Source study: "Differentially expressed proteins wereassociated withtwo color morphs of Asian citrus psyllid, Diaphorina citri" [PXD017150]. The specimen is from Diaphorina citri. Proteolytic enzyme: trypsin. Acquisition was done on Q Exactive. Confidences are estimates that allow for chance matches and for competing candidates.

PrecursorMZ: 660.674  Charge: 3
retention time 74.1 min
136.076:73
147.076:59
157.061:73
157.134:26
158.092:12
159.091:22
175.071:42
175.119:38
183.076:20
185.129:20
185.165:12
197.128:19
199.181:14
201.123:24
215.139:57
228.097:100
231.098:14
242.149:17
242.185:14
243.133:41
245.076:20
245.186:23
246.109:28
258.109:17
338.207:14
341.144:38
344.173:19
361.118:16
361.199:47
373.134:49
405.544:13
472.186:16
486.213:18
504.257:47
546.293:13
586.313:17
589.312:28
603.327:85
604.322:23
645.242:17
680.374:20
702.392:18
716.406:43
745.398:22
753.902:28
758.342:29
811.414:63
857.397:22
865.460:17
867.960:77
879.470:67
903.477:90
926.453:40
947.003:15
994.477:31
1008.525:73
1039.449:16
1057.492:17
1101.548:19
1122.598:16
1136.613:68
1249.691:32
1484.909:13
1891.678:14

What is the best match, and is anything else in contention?
SSALDEQLKEYIVE[Methyl]WR (0.90)

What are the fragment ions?
136.08 Y immonium, 147.08 a2, 157.06 b2-H2O, 157.13 AL-CO internal, 158.09 y1-NH3, 159.09 W immonium, 175.07 b2, 175.12 y1, 185.13 AL internal, 215.14 VE[Methyl]-CO internal, 228.10 b3-H2O, 242.15 QL internal, 242.19 LK internal, 243.13 VE[Methyl] internal, 245.08 DE internal, 246.11 b3, 258.11 EQ internal, 344.17 y2-NH3, 361.20 y2, 373.13 DEQ internal, 504.26 y3, 603.33 y4, 680.37 y10-H2O²⁺, 716.41 y5, 745.40 y11-NH3²⁺, 753.90 y11²⁺, 811.41 y12²⁺, 867.96 y13²⁺, 879.47 y6, 903.48 y14²⁺, 947.00 y15²⁺, 1008.53 y7, 1101.55 b10, 1136.61 y8, 1249.69 y9